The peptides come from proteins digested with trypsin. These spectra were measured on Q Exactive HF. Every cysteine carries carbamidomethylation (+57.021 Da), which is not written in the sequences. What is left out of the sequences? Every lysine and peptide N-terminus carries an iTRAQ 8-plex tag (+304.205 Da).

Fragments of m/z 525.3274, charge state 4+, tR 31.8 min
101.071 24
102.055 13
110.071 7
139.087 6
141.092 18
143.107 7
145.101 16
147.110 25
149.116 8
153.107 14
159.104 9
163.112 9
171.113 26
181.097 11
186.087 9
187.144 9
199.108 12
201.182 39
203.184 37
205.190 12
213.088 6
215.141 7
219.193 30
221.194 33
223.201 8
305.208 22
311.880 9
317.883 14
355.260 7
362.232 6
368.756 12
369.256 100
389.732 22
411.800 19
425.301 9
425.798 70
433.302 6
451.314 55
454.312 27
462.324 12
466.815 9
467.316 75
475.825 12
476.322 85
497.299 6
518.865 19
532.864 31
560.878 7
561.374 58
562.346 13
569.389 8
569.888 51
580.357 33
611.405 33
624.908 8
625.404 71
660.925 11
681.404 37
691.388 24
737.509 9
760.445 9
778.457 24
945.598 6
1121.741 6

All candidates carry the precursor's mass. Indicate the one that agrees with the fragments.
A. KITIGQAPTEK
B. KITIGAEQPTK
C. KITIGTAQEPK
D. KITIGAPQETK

The peptide is KITIGQAPTEK (A). Matched b and y fragment ions: 14 for A, 9 for B, 9 for C and 9 for D.

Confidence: 99%
Fragment matches:
- 369.256: b1(2+)
- 476.322: b3(2+)
- 467.316: b3-H2O(2+)
- 625.404: b6(2+)
- 425.798: b2(2+)
- 561.374: b5(2+)
- 451.314: y1
- 681.404: y3
- 580.357: y2
- 532.864: b4(2+)
- 171.113: int(IG)
- 101.071: Imm-Q
- 778.457: y4
- 389.732: y4(2+)
- 305.208: cleaved tag
- 562.346: y2-H2O
- 102.055: Imm-E
- 199.108: int(PT)
- 181.097: int(PT-H2O)
- 660.925: b7(2+)
- 760.445: y4-H2O
- 737.509: b1
- 186.087: int(GQ)
- 1121.741: b5
- 433.302: y1-H2O